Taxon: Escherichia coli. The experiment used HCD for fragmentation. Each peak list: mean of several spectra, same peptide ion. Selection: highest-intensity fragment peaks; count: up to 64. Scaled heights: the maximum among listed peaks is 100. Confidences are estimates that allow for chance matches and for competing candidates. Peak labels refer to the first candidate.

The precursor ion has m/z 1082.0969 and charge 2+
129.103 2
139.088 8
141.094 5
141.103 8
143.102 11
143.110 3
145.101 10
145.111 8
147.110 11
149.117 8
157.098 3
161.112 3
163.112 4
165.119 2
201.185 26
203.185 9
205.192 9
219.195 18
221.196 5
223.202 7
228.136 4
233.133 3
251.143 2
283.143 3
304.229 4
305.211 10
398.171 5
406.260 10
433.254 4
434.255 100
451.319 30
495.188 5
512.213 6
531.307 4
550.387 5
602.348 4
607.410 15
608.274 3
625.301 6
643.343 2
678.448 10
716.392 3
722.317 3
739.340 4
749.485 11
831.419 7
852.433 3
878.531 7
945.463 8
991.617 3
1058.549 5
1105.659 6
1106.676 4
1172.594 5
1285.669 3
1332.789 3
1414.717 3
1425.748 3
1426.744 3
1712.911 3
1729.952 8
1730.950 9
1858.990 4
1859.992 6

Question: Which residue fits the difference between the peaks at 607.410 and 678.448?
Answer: The spacing comes out at 71.038. That corresponds to alanine (A), residue mass 71.037.

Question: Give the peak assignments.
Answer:
129.10 → int(GV-CO)
157.10 → int(GV)
228.14 → int(NI)
283.14 → int(PAN)
305.21 → whole tag
398.17 → int(PAND)
406.26 → a1
434.26 → b1
451.32 → y1
512.21 → int(PANDN)
531.31 → b2
550.39 → y2
602.35 → b3
607.41 → y3
625.30 → int(PANDNI)
678.45 → y4
716.39 → b4
749.49 → y5
831.42 → b5
878.53 → y6
945.46 → b6
991.62 → y7
1058.55 → b7
1105.66 → y8
1106.68 → y8 isotope
1172.59 → b8
1285.67 → b9
1332.79 → y10
1414.72 → b10
1729.95 → y14
1730.95 → y14 isotope

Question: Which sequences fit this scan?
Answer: (itraq8)-EPANDNINLEAAGVK(itraq8)
How sure: secure, 99%